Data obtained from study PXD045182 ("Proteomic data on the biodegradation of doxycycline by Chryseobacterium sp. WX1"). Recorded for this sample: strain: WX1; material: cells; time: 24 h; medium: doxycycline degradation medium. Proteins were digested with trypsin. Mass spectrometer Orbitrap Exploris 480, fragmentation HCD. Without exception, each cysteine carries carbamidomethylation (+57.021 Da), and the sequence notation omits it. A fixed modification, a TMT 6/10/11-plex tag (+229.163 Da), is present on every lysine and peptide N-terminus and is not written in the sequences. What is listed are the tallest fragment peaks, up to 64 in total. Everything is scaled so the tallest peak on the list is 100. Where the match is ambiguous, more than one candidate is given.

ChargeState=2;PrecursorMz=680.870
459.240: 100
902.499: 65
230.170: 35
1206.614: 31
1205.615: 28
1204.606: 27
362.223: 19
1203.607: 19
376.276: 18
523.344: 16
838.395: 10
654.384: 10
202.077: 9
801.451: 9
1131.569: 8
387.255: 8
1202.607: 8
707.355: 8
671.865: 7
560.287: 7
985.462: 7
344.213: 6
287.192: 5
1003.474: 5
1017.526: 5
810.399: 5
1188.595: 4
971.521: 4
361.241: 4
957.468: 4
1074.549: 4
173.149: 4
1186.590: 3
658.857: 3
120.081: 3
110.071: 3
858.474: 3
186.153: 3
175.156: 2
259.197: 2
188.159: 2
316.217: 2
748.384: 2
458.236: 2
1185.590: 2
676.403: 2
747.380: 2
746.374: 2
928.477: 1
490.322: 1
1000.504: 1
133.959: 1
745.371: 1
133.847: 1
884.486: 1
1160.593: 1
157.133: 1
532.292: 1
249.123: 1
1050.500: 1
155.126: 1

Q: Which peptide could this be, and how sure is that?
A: GGN[Deamidated]TFMFK 99%

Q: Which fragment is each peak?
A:
120.081	immonium F
230.170	whole tag
249.123	int(TF)
259.197	a1+
287.192	b1+
316.217	a2+
344.213	b2+
376.276	y1+
459.240	b3+
523.344	y2+
532.292	a4+
560.287	b4+
654.384	y3+
671.865	precursor-H2O++
707.355	b5+
801.451	y4+
810.399	a6+
838.395	b6+
884.486	y5-H2O+
902.499	y5+
957.468	a7+
985.462	b7+
1000.504	y6-NH3+
1017.526	y6+
1074.549	y7+

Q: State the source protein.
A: Uncharacterized protein (EU348_16825, A0A411DQW5, Chryseobacterium indologenes), residues 104 to 111.

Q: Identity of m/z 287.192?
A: Identity of m/z 287.192: b1+ - the first residue (G), charge 1+.

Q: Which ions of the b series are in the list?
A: b1, b2, b3, b4, b5, b6 and b7.

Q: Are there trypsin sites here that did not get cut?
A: None.